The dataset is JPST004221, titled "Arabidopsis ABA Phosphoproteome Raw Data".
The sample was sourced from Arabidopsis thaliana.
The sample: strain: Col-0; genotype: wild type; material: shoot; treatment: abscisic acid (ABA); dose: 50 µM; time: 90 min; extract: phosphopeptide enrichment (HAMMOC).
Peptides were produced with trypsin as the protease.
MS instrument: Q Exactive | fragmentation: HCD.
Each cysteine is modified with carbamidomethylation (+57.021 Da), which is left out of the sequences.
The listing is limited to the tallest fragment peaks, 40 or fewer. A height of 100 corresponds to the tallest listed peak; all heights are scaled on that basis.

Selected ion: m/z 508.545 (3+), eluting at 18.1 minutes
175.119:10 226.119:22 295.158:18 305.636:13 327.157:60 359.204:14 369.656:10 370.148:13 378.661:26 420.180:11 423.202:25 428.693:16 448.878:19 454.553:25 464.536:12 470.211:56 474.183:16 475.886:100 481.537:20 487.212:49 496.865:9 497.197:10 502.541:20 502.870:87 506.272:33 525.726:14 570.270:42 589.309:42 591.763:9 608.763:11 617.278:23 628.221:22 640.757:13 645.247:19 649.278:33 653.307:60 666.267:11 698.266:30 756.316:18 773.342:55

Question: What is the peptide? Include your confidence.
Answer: {"KDDDGNKT[Phospho]FTM[Oxidation]R": "almost certain"}

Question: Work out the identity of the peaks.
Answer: 175.119 = y1, 226.119 = b2-H2O, 327.157 = y5-H3PO4++, 359.204 = y3-CH4SO, 378.661 = b7-NH3++, 423.202 = y3, 428.693 = b8-H3PO4++, 474.183 = b4, 475.886 = precursor-H3PO4+++, 487.212 = precursor-CH4SO+++, 502.541 = precursor-H2O+++, 502.870 = precursor-NH3+++, 506.272 = y4-CH4SO, 525.726 = y8++, 570.270 = y4, 591.763 = y10-H3PO4++, 628.221 = b6-NH3, 640.757 = y10++, 645.247 = b6, 649.278 = y11-H3PO4++, 653.307 = y5-H3PO4, 666.267 = y11-CH4SO++, 698.266 = y11++, 756.316 = b7-NH3, 773.342 = b7

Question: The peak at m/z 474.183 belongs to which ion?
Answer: Ion: b4. m/z: 474.183. Corresponds to the first 4 residues (KDDD), charge 1+.

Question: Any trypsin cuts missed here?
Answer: Missed after K1 and K7; count 2.

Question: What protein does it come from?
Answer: Protein HLB1 (HLB1, Q9FHY8), residues 137 to 148; the same sequence is also encoded elsewhere (other genes: 3).

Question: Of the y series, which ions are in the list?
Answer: y1, y3, y4, y8, y10 and y11.